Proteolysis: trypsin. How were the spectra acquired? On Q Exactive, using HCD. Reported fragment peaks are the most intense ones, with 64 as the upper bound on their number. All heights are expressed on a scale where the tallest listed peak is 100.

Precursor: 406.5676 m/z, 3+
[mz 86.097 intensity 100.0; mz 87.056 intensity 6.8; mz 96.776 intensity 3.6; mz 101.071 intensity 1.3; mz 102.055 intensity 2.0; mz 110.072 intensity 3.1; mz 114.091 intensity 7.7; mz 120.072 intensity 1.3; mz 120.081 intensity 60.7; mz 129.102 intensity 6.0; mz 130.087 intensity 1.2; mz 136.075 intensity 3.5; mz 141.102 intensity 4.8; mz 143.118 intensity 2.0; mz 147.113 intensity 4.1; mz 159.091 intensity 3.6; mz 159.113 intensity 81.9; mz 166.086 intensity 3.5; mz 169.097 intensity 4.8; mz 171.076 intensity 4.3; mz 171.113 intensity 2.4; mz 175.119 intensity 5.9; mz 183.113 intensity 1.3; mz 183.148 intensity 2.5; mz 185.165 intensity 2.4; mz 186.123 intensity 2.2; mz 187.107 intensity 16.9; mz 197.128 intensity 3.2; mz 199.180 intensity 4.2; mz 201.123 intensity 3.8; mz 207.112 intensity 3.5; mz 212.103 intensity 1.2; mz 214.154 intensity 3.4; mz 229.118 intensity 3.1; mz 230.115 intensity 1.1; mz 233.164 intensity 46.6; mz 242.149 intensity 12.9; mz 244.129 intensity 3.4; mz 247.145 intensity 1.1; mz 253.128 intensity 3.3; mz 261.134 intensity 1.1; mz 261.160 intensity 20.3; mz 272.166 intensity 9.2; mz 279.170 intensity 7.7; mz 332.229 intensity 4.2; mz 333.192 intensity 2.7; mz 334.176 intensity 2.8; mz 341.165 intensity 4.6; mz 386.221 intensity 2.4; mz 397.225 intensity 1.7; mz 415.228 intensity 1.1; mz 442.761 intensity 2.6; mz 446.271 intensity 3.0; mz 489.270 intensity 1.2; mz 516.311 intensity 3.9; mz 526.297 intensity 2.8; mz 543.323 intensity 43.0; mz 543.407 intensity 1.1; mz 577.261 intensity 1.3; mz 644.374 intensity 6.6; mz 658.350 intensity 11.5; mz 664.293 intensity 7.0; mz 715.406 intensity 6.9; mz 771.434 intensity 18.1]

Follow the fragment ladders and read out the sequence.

At charge 3+, a precursor m/z of 406.5676 gives a neutral mass of 1216.681 Da.

Take water plus a proton (19.018) as the start and read the y series from the C-terminus:
y1 147.113: +128.095 = K
y? 332.229: +185.116 = tentatively G + K, order unknown
y? 446.271: +114.042 = N
y? 543.323: +97.052 = P
y? 658.350: +115.027 = D
y? 771.434: +113.084 = L/I
Step from the last y ion to MH+: 446.25 = an unread stretch

Beginning at a proton (1.007), read the b ions from the N-terminus:
b2 187.107: +186.100 = tentatively S + V, order unknown
b3 334.176: +147.069 = F

b 334.176 plus y 771.434 differs from the neutral mass plus two protons by 113.09 = L/I

Partial sequence: [186.100 Da]FLLDPN[185.116 Da]K. Each L may be isoleucine.

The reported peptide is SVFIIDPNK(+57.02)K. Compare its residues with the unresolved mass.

The gap of 186.100 is SV, calculated 186.100.
The gap of 185.116 is K(+57.02), calculated 185.116.
The whole peptide comes to 1216.682 Da, against 1216.681 measured.

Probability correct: 90%
Explained peaks: {"86.097": "imm L/I", "159.113": "a2+", "120.081": "imm F", "233.164": "int. FI-CO", "543.323": "y4+", "261.160": "int. FI", "771.434": "y6+", "187.107": "b2+", "658.350": "y5+", "272.166": "y4++", "87.056": "imm N", "129.102": "y1-H2O+", "169.097": "b2-H2O+", "332.229": "y2+", "147.113": "y1+", "201.123": "int. ID-CO", "229.118": "int. ID", "446.271": "y3+", "334.176": "b3+", "526.297": "y4-NH3+", "442.761": "y7++", "386.221": "y6++", "130.087": "y1-NH3+", "489.270": "int. FIID", "212.103": "int. PN", "247.145": "int. VF"}